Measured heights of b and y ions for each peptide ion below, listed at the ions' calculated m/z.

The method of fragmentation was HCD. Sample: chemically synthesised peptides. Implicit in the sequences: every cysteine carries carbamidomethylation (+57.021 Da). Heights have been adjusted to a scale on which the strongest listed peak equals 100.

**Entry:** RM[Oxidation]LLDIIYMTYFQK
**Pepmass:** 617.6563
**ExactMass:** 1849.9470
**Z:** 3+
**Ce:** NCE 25
m/z              интенсивность    отнесение
147.113          6                y1
275.171          5                y2
323.173          3                b5^2
343.679          1                y5^2
379.715          8                b6^2
409.199          3                y6^2
417.228          2                b3
422.240          9                y3
436.257          12               b7^2
490.731          11               y7^2
517.789          12               b8^2
530.312          3                b4
547.273          3                y8^2
583.309          1                b9^2
585.303          17               y4
633.833          2                b10^2
645.339          38               b5
686.351          47               y5
758.423          100              b6
817.391          44               y6
871.507          63               b7
980.455          69               y7
1034.570         14               b8
1093.539         6                y8
1165.611         2                b9

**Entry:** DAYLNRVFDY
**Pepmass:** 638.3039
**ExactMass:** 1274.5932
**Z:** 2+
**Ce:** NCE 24
m/z              интенсивность    отнесение
182.081          54               y1
187.071          87               b2
297.108          100              y2
350.135          65               b3
367.185          8                b6^2
444.177          23               y3
463.219          12               b4
463.740          5                y7^2
543.245          6                y4
545.272          36               y8^2
547.767          15               b9^2
699.346          9                y5
733.363          19               b6
813.389          65               y6
832.431          71               b7
926.473          91               y7
979.500          64               b8
1089.536         27               y8
1094.526         47               b9

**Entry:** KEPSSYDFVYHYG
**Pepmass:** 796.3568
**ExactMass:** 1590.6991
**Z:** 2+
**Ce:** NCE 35
m/z              интенсивность    отнесение
239.103          21               y2
258.145          33               b2
355.198          2                b3
376.162          100              y3
539.225          48               y4
638.293          14               y5
667.788          24               y11^2
677.309          7                b11^2
785.362          21               y6
807.352          10               b7
900.389          14               y7
954.420          12               b8
1053.489         12               b9
1063.452         7                y8
1150.484         10               y9
1216.552         17               b10
1237.516         12               y10
1334.569         21               y11

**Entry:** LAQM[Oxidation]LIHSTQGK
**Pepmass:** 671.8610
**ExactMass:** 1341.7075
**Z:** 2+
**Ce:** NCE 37
m/z              интенсивность    отнесение
147.113          17               y1
185.128          27               b2
204.134          55               y2
313.187          37               b3
329.169          6                y6^2
332.193          18               y3
385.711          2                y7^2
433.241          34               y4
442.253          2                y8^2
460.222          28               b4
515.771          5                y9^2
520.273          67               y5
573.307          14               b5
579.800          3                y10^2
615.319          8                y11^2
657.331          100              y6
686.391          3                b6
770.416          48               y7
823.449          3                b7
883.500          31               y8
910.482          2                b8
1011.529         2                b9
1030.535         14               y9
1139.588         2                b10
1158.594         2                y10
1229.631         2                y11

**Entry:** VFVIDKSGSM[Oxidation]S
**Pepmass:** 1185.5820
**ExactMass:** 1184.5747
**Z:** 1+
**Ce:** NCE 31
m/z              интенсивность    отнесение
247.144          73               b2
346.213          100              b3
459.297          14               b4
574.324          21               b5
612.266          32               y6
702.419          12               b6
727.293          26               y7
789.451          40               b7
840.377          15               y8
846.472          11               b8
933.504          14               b9
939.445          8                y9
1080.539         6                b10

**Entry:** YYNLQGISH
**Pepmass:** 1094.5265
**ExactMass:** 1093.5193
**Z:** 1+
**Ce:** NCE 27
m/z              интенсивность    отнесение
156.077          19               y1
243.109          47               y2
327.134          11               b2
356.193          23               y3
413.214          100              y4
441.177          57               b3
541.273          29               y5
554.261          27               b4
654.357          24               y6
682.320          18               b5
739.341          35               b6
768.400          31               y7
852.425          26               b7
931.463          7                y8
939.457          14               b8

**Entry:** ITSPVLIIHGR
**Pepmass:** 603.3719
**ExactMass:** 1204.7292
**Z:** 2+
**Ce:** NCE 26
m/z              интенсивность    отнесение
175.119          1                y1
215.139          14               b2
232.140          7                y2
302.171          1                b3
354.729          3                y6^2
369.199          12               y3
399.224          1                b4
404.264          4                y7^2
452.790          87               y8^2
482.283          25               y4
487.805          11               b9^2
496.306          100              y9^2
498.292          5                b5
546.830          21               y10^2
595.367          25               y5
611.376          4                b6
708.452          28               y6
724.460          3                b7
807.520          8                y7
904.573          41               y8
974.603          2                b9
991.605          33               y9
1092.652         8                y10

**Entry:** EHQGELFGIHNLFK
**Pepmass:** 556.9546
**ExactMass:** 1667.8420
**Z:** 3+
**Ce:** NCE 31
m/z              интенсивность    отнесение
147.113          68               y1
267.109          100              b2
294.181          35               y2
329.687          51               y5^2
386.229          17               y6^2
395.167          36               b3
407.265          9                y3
414.740          22               y7^2
452.189          6                b4
488.274          35               y8^2
521.308          45               y4
544.816          14               y9^2
574.778          11               b10^2
581.231          30               b5
631.799          23               b11^2
637.848          39               y11^2
658.367          84               y5
688.341          22               b12^2
694.315          33               b6
701.878          13               y12^2
771.451          15               y6
828.473          92               y7
898.405          28               b8
975.541          34               y8
1011.489         10               b9
1088.625         8                y9

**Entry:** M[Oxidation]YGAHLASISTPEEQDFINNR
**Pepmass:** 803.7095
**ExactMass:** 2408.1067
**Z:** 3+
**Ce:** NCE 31
m/z              интенсивность    отнесение
175.119          22               y1
289.162          22               y2
311.106          8                b2
345.157          3                b6^2
368.127          5                b3
380.676          5                b7^2
403.205          68               y3
424.192          19               b8^2
439.165          5                b4
453.725          2                y7^2
480.734          2                b9^2
516.289          52               y4
524.250          8                b10^2
576.224          22               b5
631.294          95               y10^2
663.357          98               y5
681.818          10               y11^2
689.308          32               b6
760.345          40               b7
778.384          81               y6
847.377          43               b8
906.443          62               y7
960.461          28               b9
1035.485         74               y8
1047.493         15               b10
1131.543         16               y20^2
1148.541         25               b11
1164.528         33               y9
1245.593         3                b12
1261.581         100              y10
1362.628         6                y11
1374.636         3                b13
1449.661         7                y12

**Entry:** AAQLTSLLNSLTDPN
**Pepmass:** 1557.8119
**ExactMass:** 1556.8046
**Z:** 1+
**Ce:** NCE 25
m/z              интенсивность    отнесение
230.114          15               y2
271.140          5                b3
345.140          5                y3
384.224          9                b4
446.188          5                y4
485.272          25               b5
572.304          18               b6
646.304          6                y6
685.388          65               b7
760.347          15               y7
798.472          100              b8
873.431          22               y8
912.515          40               b9
986.515          6                y9
999.547          81               b10
1073.547         8                y10
1112.631         33               b11
1213.679         34               b12
1328.706         70               b13

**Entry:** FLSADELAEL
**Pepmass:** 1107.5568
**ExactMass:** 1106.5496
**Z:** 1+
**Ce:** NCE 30
m/z              интенсивность    отнесение
261.160          76               b2
348.192          43               b3
419.229          21               b4
445.266          11               y4
534.256          49               b5
663.298          100              b6
689.335          25               y6
776.383          41               b7
847.420          28               b8
976.462          12               b9

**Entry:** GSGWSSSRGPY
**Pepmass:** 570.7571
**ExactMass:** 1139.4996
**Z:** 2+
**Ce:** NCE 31
m/z              интенсивность    отнесение
145.061          5                b2
202.082          3                b3
279.134          6                y2
336.155          4                y3
388.162          6                b4
470.220          3                y8^2
475.194          3                b5
492.257          3                y4
579.289          12               y5
666.321          34               y6
753.353          100              y7
805.359          3                b8
862.380          3                b9
939.432          5                y8
996.453          6                y9

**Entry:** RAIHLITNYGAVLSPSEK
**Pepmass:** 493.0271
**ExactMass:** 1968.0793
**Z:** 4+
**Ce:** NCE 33
m/z              интенсивность    отнесение
147.113          9                y1
230.624          5                y4^2
239.648          8                b4^2
274.140          2                y5^2
276.155          8                y2
296.190          17               b5^2
341.230          5                b3
352.732          17               b6^2
363.187          13               y3
380.549          1                b10^3
403.256          15               b7^2
460.240          37               y4
460.277          41               b8^2
478.288          22               b4
541.809          28               b9^2
547.272          58               y5
570.320          100              b10^2
591.373          22               b5
605.838          30               b11^2
660.356          56               y6
704.457          20               b6
759.425          16               y7
805.504          5                b7
830.462          7                y8
887.483          4                y9
919.547          9                b8
1139.632         2                b10
1210.669         5                b11

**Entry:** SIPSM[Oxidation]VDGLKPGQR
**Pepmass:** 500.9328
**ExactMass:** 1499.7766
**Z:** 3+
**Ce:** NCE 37
m/z              интенсивность    отнесение
175.119          16               y1
201.123          9                b2
229.130          14               y4^2
293.177          2                y5^2
303.178          1                y2
360.199          8                y3
378.230          6                y7^2
435.743          5                y8^2
457.252          100              y4
485.277          7                y9^2
558.795          5                y10^2
585.347          18               y5
602.311          10               y11^2
650.838          8                y12^2
698.431          4                y6
755.452          28               y7
870.479          26               y8
969.548          12               y9